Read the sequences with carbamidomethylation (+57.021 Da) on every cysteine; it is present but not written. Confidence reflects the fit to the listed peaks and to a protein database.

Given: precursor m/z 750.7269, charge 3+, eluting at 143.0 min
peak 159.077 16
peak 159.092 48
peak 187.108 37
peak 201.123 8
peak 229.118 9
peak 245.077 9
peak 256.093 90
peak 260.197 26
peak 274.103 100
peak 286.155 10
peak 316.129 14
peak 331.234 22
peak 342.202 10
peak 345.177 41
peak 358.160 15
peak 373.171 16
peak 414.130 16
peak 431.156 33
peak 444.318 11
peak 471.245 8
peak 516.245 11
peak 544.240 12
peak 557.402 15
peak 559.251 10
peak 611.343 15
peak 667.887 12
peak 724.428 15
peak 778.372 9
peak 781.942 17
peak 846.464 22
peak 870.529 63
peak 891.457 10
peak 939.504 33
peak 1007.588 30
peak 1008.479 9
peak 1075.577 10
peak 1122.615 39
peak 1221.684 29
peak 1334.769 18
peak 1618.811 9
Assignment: ASDVWEDILVDHPTDILALK (0.99)
Mods: none
Molecular formula: C102H160N24O33
Calculated mass: 2249.1580 Da
Precursor mass error: +0.4 ppm
Share of listed intensity explained: 88%
Species: Dicentrarchus labrax
Precursor neutral mass: 2249.159 Da
Annotation: 159.077 b2, 159.092 Imm-W, 201.123 internal-DI-28, 229.118 internal-DI, 245.077 internal-ED, 256.093 b3-18, 260.197 y2, 274.103 b3, 286.155 internal-VW, 316.129 internal-WE, 331.234 y3, 342.202 internal-DIL, 345.177 a4, 358.160 internal-EDI, 373.171 b4, 431.156 internal-WED, 444.318 y4, 471.245 internal-EDIL, 544.240 internal-WEDI, 557.402 y5, 559.251 b5, 611.343 y11^2, 667.887 y12^2, 724.428 y13^2, 781.942 y14^2, 846.464 y15^2, 870.529 y8, 939.504 y16^2, 1007.588 y9, 1122.615 y10, 1221.684 y11, 1334.769 y12

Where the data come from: Taxonomy: Dicentrarchus labrax. The sample: material: liver; time: 85 days of feeding. Cleavage enzyme: trypsin. The peptides were measured on Q Exactive.